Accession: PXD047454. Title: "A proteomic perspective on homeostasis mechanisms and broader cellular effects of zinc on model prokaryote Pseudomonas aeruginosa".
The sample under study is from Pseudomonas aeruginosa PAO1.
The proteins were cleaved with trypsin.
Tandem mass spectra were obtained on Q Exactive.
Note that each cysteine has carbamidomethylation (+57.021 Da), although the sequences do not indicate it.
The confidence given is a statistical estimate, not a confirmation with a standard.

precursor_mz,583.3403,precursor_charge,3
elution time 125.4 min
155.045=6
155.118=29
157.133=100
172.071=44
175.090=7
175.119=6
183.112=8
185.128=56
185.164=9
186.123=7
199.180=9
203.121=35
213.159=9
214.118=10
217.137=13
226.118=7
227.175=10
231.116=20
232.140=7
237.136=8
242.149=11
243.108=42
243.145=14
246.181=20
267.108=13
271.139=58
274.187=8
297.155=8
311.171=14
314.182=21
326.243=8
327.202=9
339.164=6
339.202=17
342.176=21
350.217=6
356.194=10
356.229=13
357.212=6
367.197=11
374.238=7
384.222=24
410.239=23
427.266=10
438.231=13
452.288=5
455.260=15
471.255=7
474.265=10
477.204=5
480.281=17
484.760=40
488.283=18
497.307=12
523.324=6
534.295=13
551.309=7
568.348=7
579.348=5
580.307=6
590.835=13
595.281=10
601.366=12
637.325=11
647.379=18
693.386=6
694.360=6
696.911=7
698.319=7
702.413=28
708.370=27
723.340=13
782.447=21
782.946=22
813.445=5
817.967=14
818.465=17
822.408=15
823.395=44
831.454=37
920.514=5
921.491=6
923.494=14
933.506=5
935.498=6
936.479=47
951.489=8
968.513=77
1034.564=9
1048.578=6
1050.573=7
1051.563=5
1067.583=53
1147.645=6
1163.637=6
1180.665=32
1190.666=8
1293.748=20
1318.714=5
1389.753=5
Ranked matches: {"LAGNVLLVHETLNQVK": 0.99}
Chemical formula: C78H134N22O23 | Precursor mass error: -0.1 ppm | Matched intensity: 63% | Backbone bonds with an ion: 14 of 15 | Source protein: Uncharacterized protein PA3922 (PA3922, Q9HX91) | Position in protein: 236-251 | Species: Pseudomonas aeruginosa | Order taken from the database: V15-K16
Peak assignments:
m/z 246.181: y2
m/z 374.238: y3
m/z 488.283: y4
m/z 601.366: y5
m/z 702.413: y6
m/z 831.454: y7
m/z 968.513: y8
m/z 484.760: y8++
m/z 1067.583: y9
m/z 534.295: y9++
m/z 1180.665: y10
m/z 590.835: y10++
m/z 1293.748: y11
m/z 647.379: y11++
m/z 696.911: y12++
m/z 782.447: y14++
m/z 817.967: y15++
m/z 185.128: b2
m/z 242.149: b3
m/z 356.194: b4
m/z 455.260: b5
m/z 568.348: b6
m/z 1147.645: b11
m/z 356.229: y3-H2O
m/z 357.212: y3-NH3
m/z 471.255: y4-NH3
m/z 813.445: y7-H2O
m/z 951.489: y8-NH3
m/z 1163.637: y10-NH3
m/z 339.164: b4-NH3
m/z 438.231: b5-NH3
m/z 157.133: a2
m/z 427.266: a5
m/z 172.071: int GN
m/z 185.164: int VL-CO
m/z 186.123: int NV-CO
m/z 199.180: int LL-CO
m/z 213.159: int VL
m/z 214.118: int NV
m/z 227.175: int LL
m/z 237.136: int VH
m/z 243.108: int NQ
m/z 267.108: int HE
m/z 271.139: int GNV
m/z 326.243: int VLL
m/z 327.202: int NVL
m/z 342.176: int NQV
m/z 350.217: int LVH
m/z 384.222: int GNVL
m/z 782.946: y14++ M+1
m/z 818.465: y15++ M+1